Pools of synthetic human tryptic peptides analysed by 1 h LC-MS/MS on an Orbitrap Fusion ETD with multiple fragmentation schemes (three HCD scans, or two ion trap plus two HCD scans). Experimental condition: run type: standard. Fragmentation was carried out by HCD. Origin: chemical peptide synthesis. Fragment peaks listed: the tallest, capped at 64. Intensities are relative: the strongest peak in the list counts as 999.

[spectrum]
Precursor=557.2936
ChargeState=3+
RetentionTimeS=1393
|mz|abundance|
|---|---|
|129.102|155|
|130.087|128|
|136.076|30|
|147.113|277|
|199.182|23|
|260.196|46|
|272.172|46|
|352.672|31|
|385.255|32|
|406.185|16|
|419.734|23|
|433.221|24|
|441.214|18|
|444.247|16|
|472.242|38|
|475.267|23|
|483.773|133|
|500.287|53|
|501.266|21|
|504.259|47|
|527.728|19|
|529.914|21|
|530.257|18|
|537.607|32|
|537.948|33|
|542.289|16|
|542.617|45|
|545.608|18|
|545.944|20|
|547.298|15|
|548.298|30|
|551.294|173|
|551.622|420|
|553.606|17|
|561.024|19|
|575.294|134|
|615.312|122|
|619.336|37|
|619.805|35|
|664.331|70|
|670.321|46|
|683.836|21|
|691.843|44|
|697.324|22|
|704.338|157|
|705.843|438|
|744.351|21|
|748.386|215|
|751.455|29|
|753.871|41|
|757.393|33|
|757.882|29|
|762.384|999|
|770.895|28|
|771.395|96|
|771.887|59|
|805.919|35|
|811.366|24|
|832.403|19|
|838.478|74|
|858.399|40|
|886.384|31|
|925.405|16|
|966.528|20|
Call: RFEAAEQSYRTAIK (confidence 0.99)
PTMs: none; Calculated monoisotopic mass: 1668.8584 Da; Precursor error: +0.4 ppm; Bond coverage: 11 of 13; Measured neutral mass: 1668.859 Da; Order not fixed by the main ion series: F2-E3, Y9-R10
Ions assigned: 129.102 [y1-18]; 130.087 [y1-17]; 136.076 [immonium Y]; 147.113 [y1]; 260.196 [y2]; 352.672 [b6^2+]; 419.734 [y7^2+]; 433.221 [b3]; 475.267 [y8-17^2+]; 483.773 [y8^2+]; 504.259 [b4]; 547.298 [a5]; 548.298 [y9^2+]; 551.294 [p-18^3+]; 551.622 [p-17^3+]; 575.294 [b5]; 619.336 [y11^2+]; 619.805 [b10^2+]; 670.321 [b11^2+]; 697.324 [b12-17^2+]; 704.338 [b6]; 705.843 [b12^2+]; 748.386 [y13-18^2+]; 751.455 [y6]; 753.871 [b13-17^2+]; 757.393 [y13^2+]; 762.384 [b13^2+]; 832.403 [b7]; 838.478 [y7]; 966.528 [y8]